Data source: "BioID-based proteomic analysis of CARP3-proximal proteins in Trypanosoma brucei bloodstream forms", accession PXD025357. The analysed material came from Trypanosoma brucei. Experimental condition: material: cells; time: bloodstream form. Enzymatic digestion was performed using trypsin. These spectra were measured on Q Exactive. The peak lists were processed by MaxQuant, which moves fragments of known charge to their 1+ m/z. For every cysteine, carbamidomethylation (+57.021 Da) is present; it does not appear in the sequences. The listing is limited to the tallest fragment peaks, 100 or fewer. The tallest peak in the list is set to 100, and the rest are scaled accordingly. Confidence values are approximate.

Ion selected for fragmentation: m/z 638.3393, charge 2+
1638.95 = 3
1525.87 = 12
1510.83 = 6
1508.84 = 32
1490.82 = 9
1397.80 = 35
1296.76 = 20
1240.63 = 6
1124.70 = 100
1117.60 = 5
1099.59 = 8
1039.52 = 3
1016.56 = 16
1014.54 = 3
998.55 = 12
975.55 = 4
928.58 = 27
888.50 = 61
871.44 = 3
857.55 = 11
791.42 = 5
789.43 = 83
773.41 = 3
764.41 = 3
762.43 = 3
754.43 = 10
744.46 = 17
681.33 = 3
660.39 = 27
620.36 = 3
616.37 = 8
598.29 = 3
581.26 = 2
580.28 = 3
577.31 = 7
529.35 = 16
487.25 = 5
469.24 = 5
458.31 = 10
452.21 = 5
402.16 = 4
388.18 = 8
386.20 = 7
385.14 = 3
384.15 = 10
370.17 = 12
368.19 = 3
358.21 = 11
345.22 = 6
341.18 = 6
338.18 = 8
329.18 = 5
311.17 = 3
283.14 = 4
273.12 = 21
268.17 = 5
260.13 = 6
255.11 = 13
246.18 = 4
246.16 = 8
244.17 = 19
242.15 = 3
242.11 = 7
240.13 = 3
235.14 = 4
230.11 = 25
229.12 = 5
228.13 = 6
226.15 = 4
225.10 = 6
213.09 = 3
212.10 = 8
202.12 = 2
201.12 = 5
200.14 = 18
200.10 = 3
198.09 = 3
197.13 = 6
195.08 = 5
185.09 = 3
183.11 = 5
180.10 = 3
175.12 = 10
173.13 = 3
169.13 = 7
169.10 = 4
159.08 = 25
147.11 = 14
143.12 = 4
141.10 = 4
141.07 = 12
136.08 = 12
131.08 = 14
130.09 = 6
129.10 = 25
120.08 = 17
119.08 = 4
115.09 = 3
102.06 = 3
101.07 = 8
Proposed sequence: SATQVEMALVAR
Posterior probability: 99%
Explained intensity: 35%; Protein's organism: Trypanosoma brucei; Order not shown by the fragments: S1-A2
Annotation: 101.07 (imm Q); 102.06 (imm E); 131.08 (a2); 141.07 (b2-H2O); 159.08 (b2); 175.12 (y1); 242.11 (b3-H2O); 246.16 (y2); 260.13 (b3); 311.17 (internal TQV-H2O); 329.18 (internal TQV); 345.22 (y3); 370.17 (b4-H2O); 388.18 (b4); 458.31 (y4); 469.24 (b5-H2O); 487.25 (b5); 529.35 (y5); 598.29 (b6-H2O); 660.39 (y6); 789.43 (y7); 888.50 (y8); 998.55 (y9-H2O); 1016.56 (y9); 1099.59 (y10-H2O); 1117.60 (y10)